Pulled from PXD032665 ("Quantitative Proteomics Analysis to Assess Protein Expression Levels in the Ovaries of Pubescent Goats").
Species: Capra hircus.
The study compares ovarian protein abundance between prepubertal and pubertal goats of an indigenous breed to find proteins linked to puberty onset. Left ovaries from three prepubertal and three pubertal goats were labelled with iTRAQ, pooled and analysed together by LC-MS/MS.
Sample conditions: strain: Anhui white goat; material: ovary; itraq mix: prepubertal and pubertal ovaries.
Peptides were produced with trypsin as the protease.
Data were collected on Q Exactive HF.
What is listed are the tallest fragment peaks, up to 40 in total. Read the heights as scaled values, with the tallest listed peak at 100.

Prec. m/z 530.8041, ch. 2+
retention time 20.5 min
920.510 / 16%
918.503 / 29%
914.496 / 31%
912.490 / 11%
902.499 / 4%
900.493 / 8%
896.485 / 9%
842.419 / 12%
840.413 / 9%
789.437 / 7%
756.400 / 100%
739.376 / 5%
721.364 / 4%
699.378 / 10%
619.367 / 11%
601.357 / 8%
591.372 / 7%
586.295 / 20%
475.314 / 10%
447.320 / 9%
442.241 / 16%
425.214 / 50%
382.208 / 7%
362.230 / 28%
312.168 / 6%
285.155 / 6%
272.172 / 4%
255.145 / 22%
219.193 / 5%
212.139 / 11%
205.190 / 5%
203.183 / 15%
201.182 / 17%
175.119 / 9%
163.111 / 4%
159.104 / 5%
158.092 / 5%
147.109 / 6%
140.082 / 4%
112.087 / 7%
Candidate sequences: {"(itraq8)-GIGSP(ox)GPR": "fair, 75%"}
Matched peaks: 175.119 is y1, 272.172 is y2, 442.241 is y4, 586.295 is y6, 699.378 is y7, 362.230 is b1, 475.314 is b2, 619.367 is b4, 789.437 is b6, 158.092 is y1-NH3, 255.145 is y2-NH3, 312.168 is y3-NH3, 425.214 is y4-NH3, 601.357 is b4-H2O, 447.320 is a2, 591.372 is a4, 112.087 is Imm-R-NH3